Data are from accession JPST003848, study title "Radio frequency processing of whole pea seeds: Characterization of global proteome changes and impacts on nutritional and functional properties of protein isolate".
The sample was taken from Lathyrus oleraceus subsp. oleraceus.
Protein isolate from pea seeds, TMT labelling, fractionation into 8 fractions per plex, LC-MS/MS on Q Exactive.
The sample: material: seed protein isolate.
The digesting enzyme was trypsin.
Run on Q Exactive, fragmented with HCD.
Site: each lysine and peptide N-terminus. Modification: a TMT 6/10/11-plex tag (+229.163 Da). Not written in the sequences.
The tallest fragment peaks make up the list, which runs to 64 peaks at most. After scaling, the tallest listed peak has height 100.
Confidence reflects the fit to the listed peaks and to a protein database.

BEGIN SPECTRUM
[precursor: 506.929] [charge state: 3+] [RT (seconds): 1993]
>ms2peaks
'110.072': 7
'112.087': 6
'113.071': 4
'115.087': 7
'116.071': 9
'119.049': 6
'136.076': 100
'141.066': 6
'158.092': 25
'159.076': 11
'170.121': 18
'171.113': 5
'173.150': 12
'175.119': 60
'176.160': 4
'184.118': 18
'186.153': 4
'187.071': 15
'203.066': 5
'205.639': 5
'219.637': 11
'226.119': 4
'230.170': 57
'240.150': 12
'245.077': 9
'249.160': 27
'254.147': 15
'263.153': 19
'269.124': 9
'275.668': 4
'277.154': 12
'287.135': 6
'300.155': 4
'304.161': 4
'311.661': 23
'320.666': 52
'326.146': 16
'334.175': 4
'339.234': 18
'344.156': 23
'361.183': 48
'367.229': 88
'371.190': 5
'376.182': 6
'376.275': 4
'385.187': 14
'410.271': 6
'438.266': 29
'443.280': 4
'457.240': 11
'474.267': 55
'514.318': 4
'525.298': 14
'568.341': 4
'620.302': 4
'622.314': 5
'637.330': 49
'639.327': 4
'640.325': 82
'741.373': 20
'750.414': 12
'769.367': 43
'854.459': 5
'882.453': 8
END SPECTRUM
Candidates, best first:
- HASDELYLGER (likely)
- HASDEIYLGER (long shot)
Leucine and isoleucine cannot be told apart here.
Measured neutral mass: 1517.765 Da
Labelled peaks (first sequence):
136.076 → imm Y
367.229 → b1
640.325 → b4
175.119 → y1
230.170 → intact tag
474.267 → y4
320.666 → b4++
637.330 → y5
361.183 → y3
769.367 → b5
438.266 → b2
249.160 → internal-LY-CO
158.092 → y1-NH3
344.156 → y3-NH3
311.661 → b4-H2O++
741.373 → a5
263.153 → b3++
339.234 → a1
184.118 → b1++
254.147 → b3-H2O++
187.071 → internal-GE
525.298 → b3
385.187 → b5++
750.414 → y6
277.154 → internal-LY
457.240 → y4-NH3
159.076 → internal-AS
219.637 → b2++
245.077 → internal-DE
882.453 → b6
110.072 → imm H
376.182 → b5-H2O++
112.087 → imm R-NH3
410.271 → a2
287.135 → y2-NH3
141.066 → internal-AS-H2O
171.113 → internal-LG
854.459 → a6
622.314 → b4-H2O
203.066 → internal-SD
620.302 → y5-NH3
334.175 → internal-YLG
304.161 → y2
300.155 → internal-LGE